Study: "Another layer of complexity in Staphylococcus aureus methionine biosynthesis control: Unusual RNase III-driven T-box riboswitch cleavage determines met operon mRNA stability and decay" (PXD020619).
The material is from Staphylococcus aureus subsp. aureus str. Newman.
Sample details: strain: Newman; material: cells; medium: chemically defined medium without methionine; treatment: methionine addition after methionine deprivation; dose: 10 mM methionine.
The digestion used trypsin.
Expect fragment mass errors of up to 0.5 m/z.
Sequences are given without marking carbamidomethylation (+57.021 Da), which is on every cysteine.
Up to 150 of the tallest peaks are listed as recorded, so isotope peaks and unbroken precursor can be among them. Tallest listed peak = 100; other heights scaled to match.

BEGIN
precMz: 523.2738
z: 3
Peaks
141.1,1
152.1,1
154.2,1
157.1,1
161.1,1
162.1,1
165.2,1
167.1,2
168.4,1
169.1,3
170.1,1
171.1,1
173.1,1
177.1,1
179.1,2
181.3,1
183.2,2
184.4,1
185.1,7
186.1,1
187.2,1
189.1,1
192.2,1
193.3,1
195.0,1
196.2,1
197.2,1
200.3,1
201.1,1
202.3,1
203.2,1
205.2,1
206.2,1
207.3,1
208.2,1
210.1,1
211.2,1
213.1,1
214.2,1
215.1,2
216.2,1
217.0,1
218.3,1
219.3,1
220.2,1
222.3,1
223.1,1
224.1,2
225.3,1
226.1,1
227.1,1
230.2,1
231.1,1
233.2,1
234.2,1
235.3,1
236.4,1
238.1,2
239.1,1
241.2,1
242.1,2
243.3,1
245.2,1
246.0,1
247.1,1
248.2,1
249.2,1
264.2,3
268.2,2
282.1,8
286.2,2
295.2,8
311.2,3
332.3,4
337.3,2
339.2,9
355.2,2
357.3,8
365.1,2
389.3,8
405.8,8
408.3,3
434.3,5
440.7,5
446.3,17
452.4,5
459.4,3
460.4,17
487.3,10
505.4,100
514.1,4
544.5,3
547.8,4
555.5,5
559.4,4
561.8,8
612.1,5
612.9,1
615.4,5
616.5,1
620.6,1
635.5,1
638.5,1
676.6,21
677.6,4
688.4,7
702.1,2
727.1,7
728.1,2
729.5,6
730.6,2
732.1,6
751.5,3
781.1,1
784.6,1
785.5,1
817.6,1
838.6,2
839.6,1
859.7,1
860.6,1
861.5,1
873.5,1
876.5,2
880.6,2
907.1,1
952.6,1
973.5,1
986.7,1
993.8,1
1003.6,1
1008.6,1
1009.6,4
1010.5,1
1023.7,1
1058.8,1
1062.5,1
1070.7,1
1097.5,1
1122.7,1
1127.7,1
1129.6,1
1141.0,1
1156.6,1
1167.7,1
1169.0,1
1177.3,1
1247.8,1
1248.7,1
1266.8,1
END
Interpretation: VAK[+8.0142]TDDLEELFNR[+10.0083]
Estimated confidence: 0.99
PTMs: a heavy SILAC label on K3 and a heavy SILAC label on R13 | Formula: C55[13C]12H108N12[15N]6O24 | Theoretical neutral mass: 1566.8009 Da | Precursor error: -0.8 ppm | Backbone bonds with an ion: 6 of 12 | Neutral mass: 1566.800 Da
Fragment assignments:
- 185.1: y1
- 282.1: y2-NH3
- 408.3: b4
- 440.7: b8(2+)
- 446.3: y3
- 505.4: b9(2+)
- 559.4: y4
- 561.8: b10(2+)
- 688.4: y5
- 751.5: b7
- 1009.6: b9
- 1010.5: b9+i